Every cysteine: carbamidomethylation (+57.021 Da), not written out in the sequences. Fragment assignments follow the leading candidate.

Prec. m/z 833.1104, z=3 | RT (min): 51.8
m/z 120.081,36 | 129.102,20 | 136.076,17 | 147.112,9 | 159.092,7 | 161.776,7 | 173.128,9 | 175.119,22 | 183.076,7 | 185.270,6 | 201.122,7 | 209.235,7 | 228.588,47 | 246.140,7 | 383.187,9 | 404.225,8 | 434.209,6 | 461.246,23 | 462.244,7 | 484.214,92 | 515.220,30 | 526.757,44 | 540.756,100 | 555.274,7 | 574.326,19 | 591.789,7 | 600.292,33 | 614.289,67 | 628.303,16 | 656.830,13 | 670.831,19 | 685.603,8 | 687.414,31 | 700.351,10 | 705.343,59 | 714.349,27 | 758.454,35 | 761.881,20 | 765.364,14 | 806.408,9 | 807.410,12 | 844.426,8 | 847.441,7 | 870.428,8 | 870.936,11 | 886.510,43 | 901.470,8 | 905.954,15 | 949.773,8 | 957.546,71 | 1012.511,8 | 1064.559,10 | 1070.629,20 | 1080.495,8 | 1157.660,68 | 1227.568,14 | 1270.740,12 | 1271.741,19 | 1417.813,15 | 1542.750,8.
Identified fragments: 175.119 (y1); 404.225 (y4); 461.246 (y5); 574.326 (y6); 687.414 (y7); 758.454 (y8); 886.510 (y9); 957.546 (y10); 1070.629 (y11); 1157.660 (y12); 1270.740 (y13); 1417.813 (y14); 515.220 (b5); 628.303 (b6); 765.364 (b7); 383.187 (b7²⁺); 484.214 (b9²⁺); 1080.495 (b10); 540.756 (b10²⁺); 1227.568 (b11); 614.289 (b11²⁺); 670.831 (b12²⁺); 714.349 (b13²⁺); 806.408 (b15²⁺); 905.954 (b17²⁺); 705.343 (b13-H2O²⁺); 761.881 (b14-H2O²⁺); 173.128 (int IS-CO); 201.122 (int IS); 120.081 (Imm-F)
Best candidate: RDGADIHSDLFISIAQALLGGTAR
Match probability: 0.99
Molecular formula: C108H177N33O35
Calculated monoisotopic mass: 2496.3085 Da
Backbone bonds with an ion: 16 of 23
Protein: DnaJ homolog subfamily A member 3, mitochondrial (DNAJA3, Q96EY1)
Position in protein: 341-364
Protein's organism: Homo sapiens
Stretches of unproven order: R1-D5, S8-D9, G21-A23

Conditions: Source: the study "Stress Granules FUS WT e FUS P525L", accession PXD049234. Sample origin: Homo sapiens. Recorded for this sample: material: stress granule immunoprecipitate; genotype: FUS P525L; treatment: anti-GFP pull-down (GFP-G3BP1); stress: sodium arsenite 0.5 mM. For digestion, trypsin was used. The instrument in this experiment was Orbitrap Exploris 480; ions were fragmented by HCD.